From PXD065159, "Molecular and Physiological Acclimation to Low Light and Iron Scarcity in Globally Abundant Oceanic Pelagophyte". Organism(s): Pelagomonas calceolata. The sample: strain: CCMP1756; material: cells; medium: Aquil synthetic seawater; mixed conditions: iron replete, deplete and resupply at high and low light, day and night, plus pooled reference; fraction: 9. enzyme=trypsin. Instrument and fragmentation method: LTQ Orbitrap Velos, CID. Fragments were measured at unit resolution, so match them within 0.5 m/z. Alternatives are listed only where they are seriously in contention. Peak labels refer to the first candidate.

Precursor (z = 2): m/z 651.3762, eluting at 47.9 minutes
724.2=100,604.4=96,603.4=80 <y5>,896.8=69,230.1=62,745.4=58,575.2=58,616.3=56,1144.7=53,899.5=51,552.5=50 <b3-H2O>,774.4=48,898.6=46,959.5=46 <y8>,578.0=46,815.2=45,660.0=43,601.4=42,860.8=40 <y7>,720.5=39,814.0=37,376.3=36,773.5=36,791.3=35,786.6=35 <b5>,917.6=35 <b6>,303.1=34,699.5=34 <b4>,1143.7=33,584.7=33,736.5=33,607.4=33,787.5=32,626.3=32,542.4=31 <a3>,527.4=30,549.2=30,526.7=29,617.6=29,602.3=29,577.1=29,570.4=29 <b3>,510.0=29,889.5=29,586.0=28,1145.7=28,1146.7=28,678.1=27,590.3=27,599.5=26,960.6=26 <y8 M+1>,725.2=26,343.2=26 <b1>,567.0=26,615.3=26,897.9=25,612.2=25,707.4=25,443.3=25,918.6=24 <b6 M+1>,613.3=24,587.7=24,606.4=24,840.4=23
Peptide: [TMT6plex]-IVQESMPLR, probability 99%
Theoretical neutral mass: 1300.7376 Da
Precursor error: +0.2 ppm
Cleavages seen: 6 of 8
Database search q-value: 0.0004
Order not shown by the fragments: P7-R9